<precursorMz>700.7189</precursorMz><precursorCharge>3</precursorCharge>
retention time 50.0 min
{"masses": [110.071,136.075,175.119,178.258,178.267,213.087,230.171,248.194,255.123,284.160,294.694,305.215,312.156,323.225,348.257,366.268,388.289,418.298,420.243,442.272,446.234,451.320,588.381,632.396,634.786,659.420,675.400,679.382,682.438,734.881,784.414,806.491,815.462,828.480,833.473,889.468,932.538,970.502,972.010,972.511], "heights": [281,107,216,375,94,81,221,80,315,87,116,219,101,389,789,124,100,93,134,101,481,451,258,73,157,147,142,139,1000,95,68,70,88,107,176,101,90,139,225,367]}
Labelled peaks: 110.071 is imm(H), 294.694 is y2++, 305.215 is cleaved tag, 418.298 is b1, 451.320 is y1, 588.381 is y2, 659.420 is y3, 675.400 is b4, 679.382 is precursor-CH4SO+++, 806.491 is y4, 815.462 is b6-H2O, 833.473 is b6, 932.538 is b7
Matches:
1. [+304.2071]-LAADGTVM[+15.9949]NTFAHK[+304.2071] (prob. 99%)
PTMs: a TMTpro tag on the N-terminus, oxidation on M8 and a TMTpro tag on K14
Calculated monoisotopic mass: 2099.1331 Da
Intensity explained: 27%
Protein match: Heat shock protein beta-7 (Hspb7, P35385)
Measured neutral mass: 2099.135 Da

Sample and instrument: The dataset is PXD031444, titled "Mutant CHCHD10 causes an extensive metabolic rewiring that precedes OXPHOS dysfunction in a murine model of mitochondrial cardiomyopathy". The sample analysed here came from Mus musculus. The sample: material: heart. Peptides were generated by digestion with trypsin. The fragmentation method was HCD, and the measurements were made on Orbitrap Fusion Lumos.